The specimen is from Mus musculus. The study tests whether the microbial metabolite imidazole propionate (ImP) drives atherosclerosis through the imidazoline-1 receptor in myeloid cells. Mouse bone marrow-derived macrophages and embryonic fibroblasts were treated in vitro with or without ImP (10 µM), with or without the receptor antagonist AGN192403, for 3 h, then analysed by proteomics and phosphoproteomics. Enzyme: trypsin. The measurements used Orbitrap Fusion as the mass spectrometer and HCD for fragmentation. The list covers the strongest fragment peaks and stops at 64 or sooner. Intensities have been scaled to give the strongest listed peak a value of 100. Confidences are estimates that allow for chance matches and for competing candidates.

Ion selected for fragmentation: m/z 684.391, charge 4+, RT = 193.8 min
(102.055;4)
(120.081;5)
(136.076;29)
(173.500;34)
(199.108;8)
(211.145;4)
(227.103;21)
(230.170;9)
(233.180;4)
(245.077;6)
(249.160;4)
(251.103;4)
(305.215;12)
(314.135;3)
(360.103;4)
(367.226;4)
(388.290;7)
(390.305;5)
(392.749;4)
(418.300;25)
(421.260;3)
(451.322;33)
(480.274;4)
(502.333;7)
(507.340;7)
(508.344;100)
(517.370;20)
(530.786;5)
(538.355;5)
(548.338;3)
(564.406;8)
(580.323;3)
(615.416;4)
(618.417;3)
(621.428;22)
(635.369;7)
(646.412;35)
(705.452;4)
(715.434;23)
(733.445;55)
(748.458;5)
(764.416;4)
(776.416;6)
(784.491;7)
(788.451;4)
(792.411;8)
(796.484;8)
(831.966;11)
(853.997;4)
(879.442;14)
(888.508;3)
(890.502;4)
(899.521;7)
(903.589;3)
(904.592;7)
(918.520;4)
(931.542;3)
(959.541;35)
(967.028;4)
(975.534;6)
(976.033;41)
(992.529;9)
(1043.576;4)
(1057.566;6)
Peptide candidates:
1) [+304.2071]-IVESPELSK[+304.2071]DEDYLGK[+304.2071] (confidence 0.99)
Molecular formula: C104[13C]21H203N21[15N]6O39
Backbone bonds with an ion: 14 of 15
Species: Mus musculus
Precursor neutral mass: 2733.535 Da
Matched peaks: 102.055 = imm(E) | 136.076 = imm(Y) | 199.108 = int. PE-CO | 227.103 = int. PE | 245.077 = int. DE | 305.215 = cleaved tag | 314.135 = int. ESP | 360.103 = int. DED | 390.305 = a1 | 392.749 = y4++ | 418.300 = b1 | 451.322 = y1 | 508.344 = y2 | 517.370 = b2 | 548.338 = int. K[+304.2071]D | 618.417 = a3 | 621.428 = y3 | 635.369 = int. SK[+304.2071]D | 646.412 = b3 | 705.452 = a4 | 715.434 = b4-H2O | 733.445 = b4 | 748.458 = int. LSK[+304.2071]D | 764.416 = int. SK[+304.2071]DE | 784.491 = y4 | 788.451 = y8++ | 792.411 = int. K[+304.2071]DED | 796.484 = b9++ | 831.966 = y9++ | 853.997 = b10++ | 888.508 = y10++ | 899.521 = y5 | 918.520 = b11++ | 931.542 = a6 | 959.541 = b6 | 967.028 = b12-H2O++ | 976.033 = b12++ | 1057.566 = b13++